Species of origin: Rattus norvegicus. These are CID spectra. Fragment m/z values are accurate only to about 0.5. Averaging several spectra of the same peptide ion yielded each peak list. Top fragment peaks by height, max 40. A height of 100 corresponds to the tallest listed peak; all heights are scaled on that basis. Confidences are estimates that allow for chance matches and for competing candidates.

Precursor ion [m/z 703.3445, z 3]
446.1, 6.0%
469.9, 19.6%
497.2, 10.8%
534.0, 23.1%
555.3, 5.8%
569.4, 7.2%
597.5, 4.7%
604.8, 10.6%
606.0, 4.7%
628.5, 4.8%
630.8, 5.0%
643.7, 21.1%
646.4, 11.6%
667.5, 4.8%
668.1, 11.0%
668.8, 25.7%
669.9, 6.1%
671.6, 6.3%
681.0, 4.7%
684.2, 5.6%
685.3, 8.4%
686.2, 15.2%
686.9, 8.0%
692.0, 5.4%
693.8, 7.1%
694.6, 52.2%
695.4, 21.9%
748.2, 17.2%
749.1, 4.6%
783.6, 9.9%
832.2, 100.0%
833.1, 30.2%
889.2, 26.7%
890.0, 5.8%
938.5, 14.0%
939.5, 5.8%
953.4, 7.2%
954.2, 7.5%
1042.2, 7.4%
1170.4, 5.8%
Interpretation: SDENPASAQAAKPNVMPQPR [99%]
PTMs: none; Formula: C87H142N28O31S; Calculated monoisotopic mass: 2107.0117 Da; Bonds covered: 10 of 19
Peaks accounted for:
446.1, 6.0% b4
469.9, 19.6% y8++ or y13+++
497.2, 10.8% y4
534.0, 23.1% y9++
555.3, 5.8% ?
569.4, 7.2% y10++
597.5, 4.7% ?
604.8, 10.6% y11++
606.0, 4.7% ?
628.5, 4.8% ?
630.8, 5.0% ?
643.7, 21.1% ?
646.4, 11.6% ?
667.5, 4.8% ?
668.1, 11.0% ?
668.8, 25.7% y12++
669.9, 6.1% ?
671.6, 6.3% ?
681.0, 4.7% ?
684.2, 5.6% b7-NH3
685.3, 8.4% ?
686.2, 15.2% ?
686.9, 8.0% ?
692.0, 5.4% ?
693.8, 7.1% ?
694.6, 52.2% ?
695.4, 21.9% ?
748.2, 17.2% y14++
749.1, 4.6% ?
783.6, 9.9% y15++
832.2, 100.0% y16++
833.1, 30.2% ?
889.2, 26.7% y17++
890.0, 5.8% ?
938.5, 14.0% y8
939.5, 5.8% y8 isotope
953.4, 7.2% ?
954.2, 7.5% ?
1042.2, 7.4% b11
1170.4, 5.8% b12